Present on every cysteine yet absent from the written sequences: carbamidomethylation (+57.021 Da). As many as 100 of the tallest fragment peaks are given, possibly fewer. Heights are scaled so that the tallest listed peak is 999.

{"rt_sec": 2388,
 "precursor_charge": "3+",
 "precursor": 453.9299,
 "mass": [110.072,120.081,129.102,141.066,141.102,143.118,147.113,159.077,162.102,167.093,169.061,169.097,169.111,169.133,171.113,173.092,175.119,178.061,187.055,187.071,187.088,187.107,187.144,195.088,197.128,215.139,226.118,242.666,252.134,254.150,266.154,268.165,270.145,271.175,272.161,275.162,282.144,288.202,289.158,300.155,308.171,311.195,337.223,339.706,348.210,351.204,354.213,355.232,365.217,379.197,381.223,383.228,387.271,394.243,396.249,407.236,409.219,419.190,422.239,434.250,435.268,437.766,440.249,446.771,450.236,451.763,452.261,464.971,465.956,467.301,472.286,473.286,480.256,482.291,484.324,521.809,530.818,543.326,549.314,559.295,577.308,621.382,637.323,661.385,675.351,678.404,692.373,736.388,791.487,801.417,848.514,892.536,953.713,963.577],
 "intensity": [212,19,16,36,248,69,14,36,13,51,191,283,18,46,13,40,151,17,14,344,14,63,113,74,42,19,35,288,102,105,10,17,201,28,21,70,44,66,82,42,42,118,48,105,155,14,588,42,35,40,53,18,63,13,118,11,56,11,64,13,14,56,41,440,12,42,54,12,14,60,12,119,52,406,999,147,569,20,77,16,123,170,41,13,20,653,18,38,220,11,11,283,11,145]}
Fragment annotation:
| m/z | ion |
|---|---|
| 175.12 | y(1) |
| 288.20 | y(2) |
| 387.27 | y(3) |
| 484.32 | y(4) |
| 242.67 | y(4)(2+) |
| 621.38 | y(5) |
| 311.20 | y(5)(2+) |
| 678.40 | y(6) |
| 339.71 | y(6)(2+) |
| 791.49 | y(7) |
| 396.25 | y(7)(2+) |
| 892.54 | y(8) |
| 446.77 | y(8)(2+) |
| 963.58 | y(9) |
| 482.29 | y(9)(2+) |
| 530.82 | y(10)(2+) |
| 354.21 | y(10)(3+) |
| 187.07 | b(2) |
| 300.16 | b(3) |
| 271.18 | y(2)-NH3 |
| 467.30 | y(4)-NH3 |
| 661.39 | y(6)-NH3 |
| 437.77 | y(8)-H2O(2+) |
| 473.29 | y(9)-H2O(2+) |
| 521.81 | y(10)-H2O(2+) |
| 169.06 | b(2)-H2O |
| 282.14 | b(3)-H2O |
| 379.20 | b(4)-H2O |
| 450.24 | b(5)-H2O |
| 159.08 | a(2) |
| 272.16 | a(3) |
| 141.10 | int PA-CO |
| 143.12 | int GL-CO |
| 167.09 | int GH-CO |
| 169.10 | int PA |
| 169.13 | int PV-CO |
| 171.11 | int GL |
| 173.09 | int AT |
| 187.14 | int TL-CO |
| 195.09 | int GH |
| 197.13 | int PV |
| 215.14 | int TL |
| 252.13 | int PAT-H2O |
| 268.17 | int GLP |
| 270.15 | int PAT |
| 308.17 | int LGH |
| 383.23 | int LPAT |
| 409.22 | int TLGH |
| 440.25 | int PATLG |
| 577.31 | int PATLGH |
| 110.07 | immonium H |
Suggested sequence: EGLPATLGHPVLR 99%
Modifications: none | Chemical formula: C61H102N18O17 | Calculated monoisotopic mass: 1358.7670 Da | Share of listed intensity explained: 85% | From protein: SH2 domain-containing protein 2A (SH2D2A, Q9NP31) | Protein positions: 311-323 | Organism: Homo sapiens | Observed mass: 1358.768 Da | Order not shown by the fragments: E1-G2

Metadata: In terms of species, the sample is from Homo sapiens. Tandem mass spectra were obtained by HCD.